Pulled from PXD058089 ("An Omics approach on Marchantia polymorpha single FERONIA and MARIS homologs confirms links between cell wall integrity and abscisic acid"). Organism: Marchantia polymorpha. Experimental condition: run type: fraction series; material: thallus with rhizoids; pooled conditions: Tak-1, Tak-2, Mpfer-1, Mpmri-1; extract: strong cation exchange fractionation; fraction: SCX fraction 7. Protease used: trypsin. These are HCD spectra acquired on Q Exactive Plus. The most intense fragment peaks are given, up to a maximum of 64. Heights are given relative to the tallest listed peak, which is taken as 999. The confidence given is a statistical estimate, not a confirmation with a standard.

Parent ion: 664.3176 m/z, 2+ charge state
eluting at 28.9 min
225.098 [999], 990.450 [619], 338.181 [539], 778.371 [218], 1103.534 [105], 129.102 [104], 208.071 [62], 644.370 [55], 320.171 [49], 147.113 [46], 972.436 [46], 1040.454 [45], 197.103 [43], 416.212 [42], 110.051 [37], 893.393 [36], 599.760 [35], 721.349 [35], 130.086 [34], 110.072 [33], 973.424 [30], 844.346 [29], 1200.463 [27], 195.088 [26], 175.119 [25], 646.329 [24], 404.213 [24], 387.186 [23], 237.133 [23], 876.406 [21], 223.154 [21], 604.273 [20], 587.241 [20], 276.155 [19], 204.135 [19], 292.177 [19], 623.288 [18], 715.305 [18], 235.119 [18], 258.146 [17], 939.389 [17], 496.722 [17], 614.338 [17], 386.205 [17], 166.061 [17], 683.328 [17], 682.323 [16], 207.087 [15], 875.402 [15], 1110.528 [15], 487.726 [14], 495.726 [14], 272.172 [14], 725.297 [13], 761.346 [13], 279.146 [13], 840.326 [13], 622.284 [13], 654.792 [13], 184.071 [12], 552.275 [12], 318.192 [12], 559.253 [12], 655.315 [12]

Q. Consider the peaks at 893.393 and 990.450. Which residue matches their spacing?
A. The separation is 97.057, consistent with proline (P) at residue mass 97.053.

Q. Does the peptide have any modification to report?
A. No reportable modification.

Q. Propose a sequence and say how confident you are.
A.
* SHIPDGPGYQEK (confidence 99%)

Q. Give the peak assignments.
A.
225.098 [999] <b2>, 990.450 [619] <y9>, 338.181 [539] <b3>, 778.371 [218] <y7>, 1103.534 [105] <y10>, 129.102 [104] <y1-H2O>, 208.071 [62] <?>, 644.370 [55] <?>, 320.171 [49] <b3-H2O>, 147.113 [46] <y1>, 972.436 [46] <y9-H2O>, 1040.454 [45] <?>, 197.103 [43] <a2>, 416.212 [42] <?>, 110.051 [37] <?>, 893.393 [36] <y8>, 599.760 [35] <?>, 721.349 [35] <y6>, 130.086 [34] <y1-NH3>, 110.072 [33] <Imm-H>, 973.424 [30] <y9-NH3>, 844.346 [29] <?>, 1200.463 [27] <?>, 195.088 [26] <?>, 175.119 [25] <?>, 646.329 [24] <?>, 404.213 [24] <y3>, 387.186 [23] <y3-NH3>, 237.133 [23] <?>, 876.406 [21] <?>, 223.154 [21] <?>, 604.273 [20] <?>, 587.241 [20] <internal PDGPGY>, 276.155 [19] <y2>, 204.135 [19] <?>, 292.177 [19] <?>, 623.288 [18] <?>, 715.305 [18] <?>, 235.119 [18] <?>, 258.146 [17] <y2-H2O>, 939.389 [17] <?>, 496.722 [17] <?>, 614.338 [17] <?>, 386.205 [17] <y3-H2O>, 166.061 [17] <?>, 683.328 [17] <?>, 682.323 [16] <?>, 207.087 [15] <b2-H2O>, 875.402 [15] <?>, 1110.528 [15] <?>, 487.726 [14] <?>, 495.726 [14] <y9++>, 272.172 [14] <?>, 725.297 [13] <?>, 761.346 [13] <?>, 279.146 [13] <?>, 840.326 [13] <?>, 622.284 [13] <?>, 654.792 [13] <?>, 184.071 [12] <?>, 552.275 [12] <y10++>, 318.192 [12] <?>, 559.253 [12] <?>, 655.315 [12] <precursor-H2O++>

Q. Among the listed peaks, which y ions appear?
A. y1, y2, y3, y6, y7, y8, y9 and y10.